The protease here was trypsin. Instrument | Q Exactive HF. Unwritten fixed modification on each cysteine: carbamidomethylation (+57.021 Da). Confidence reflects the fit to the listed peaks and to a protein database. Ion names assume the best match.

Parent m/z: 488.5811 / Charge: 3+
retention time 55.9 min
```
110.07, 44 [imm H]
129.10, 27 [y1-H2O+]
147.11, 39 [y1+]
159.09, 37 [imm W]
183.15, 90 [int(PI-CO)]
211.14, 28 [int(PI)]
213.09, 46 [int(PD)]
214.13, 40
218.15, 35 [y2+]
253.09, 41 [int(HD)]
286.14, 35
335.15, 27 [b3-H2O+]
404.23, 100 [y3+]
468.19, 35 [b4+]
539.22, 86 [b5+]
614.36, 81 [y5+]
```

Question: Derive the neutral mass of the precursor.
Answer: It comes to 1462.721 Da, via (m/z − 1.00728) × 3.

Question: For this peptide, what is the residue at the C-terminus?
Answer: K (lysine).

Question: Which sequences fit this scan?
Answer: SQHDAPDVPIWAK 99%

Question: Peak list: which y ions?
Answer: y1, y2, y3 and y5.